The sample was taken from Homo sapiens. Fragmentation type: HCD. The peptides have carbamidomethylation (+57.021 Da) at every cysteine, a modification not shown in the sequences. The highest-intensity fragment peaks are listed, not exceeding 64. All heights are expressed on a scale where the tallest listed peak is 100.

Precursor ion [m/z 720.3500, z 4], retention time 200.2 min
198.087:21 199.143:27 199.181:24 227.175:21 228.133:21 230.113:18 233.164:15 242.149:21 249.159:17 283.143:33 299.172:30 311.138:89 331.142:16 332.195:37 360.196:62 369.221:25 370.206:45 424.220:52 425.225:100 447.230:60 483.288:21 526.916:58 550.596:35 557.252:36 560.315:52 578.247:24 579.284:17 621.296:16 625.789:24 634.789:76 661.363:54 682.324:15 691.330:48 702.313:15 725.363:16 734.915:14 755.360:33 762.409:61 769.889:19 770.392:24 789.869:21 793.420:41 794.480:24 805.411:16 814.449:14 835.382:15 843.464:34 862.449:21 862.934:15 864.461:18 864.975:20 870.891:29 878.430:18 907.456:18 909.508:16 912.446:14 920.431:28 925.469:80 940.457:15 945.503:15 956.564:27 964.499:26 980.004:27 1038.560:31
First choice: HDDKLSEDSGALIQCAVLYTTISGQR via the M+1 peak (probable)
Mods: only the fixed ones
Matched intensity: 41%
Species: Homo sapiens
Precursor neutral mass: 2877.371 Da (M+1 peak)
Residues the ladder does not order: H1-A11, G24-R26
Peak annotations: int GAL at 242.149; int CAV at 331.142; y3 at 360.196; y4 at 447.230; b15³⁺ at 557.252; y5 at 560.315; b11²⁺ at 578.247; b12-H2O²⁺ at 625.789; b12²⁺ at 634.789; y6 at 661.363; b13-H2O²⁺ at 682.324; b13²⁺ at 691.330; b14²⁺ at 755.360; y7 at 762.409; y14²⁺ at 805.411; b15²⁺ at 835.382; b16²⁺ at 870.891; y8-H2O at 907.456; b17²⁺ at 920.431; y8 at 925.469; y9 at 1038.560